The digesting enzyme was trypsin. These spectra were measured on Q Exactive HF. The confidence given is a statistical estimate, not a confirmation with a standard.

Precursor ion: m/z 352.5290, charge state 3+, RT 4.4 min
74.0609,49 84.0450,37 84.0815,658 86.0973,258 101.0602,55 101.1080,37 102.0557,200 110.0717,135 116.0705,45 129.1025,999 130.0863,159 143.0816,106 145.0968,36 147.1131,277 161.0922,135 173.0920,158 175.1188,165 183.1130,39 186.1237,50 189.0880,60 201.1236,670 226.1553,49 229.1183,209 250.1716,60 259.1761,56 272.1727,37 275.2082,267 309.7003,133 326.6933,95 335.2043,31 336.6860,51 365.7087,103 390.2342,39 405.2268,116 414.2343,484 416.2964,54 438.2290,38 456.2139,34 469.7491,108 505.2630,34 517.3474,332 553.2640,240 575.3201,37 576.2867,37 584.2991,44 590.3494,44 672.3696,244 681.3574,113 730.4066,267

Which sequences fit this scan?
VEPPKDDKK (confidence 0.99)

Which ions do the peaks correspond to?
147.1131: y1, 74.0609: y1^2, 275.2082: y2, 390.2342: y3, 505.2630: y4, 730.4066: y6, 365.7087: y6^2, 414.2343: y7^2, 229.1183: b2, 129.1025: y1-H2O, 130.0863: y1-NH3, 405.2268: y7-H2O^2, 469.7491: y8-H2O^2, 201.1236: a2, 553.2640: int. PPKDD, 681.3574: int. PPKDDK, 84.0450: imm(E-H2O), 84.0815: imm(K-NH3), 101.1080: imm(K), 102.0557: imm(E)

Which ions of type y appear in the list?
y1, y2, y3, y4, y6 and y7.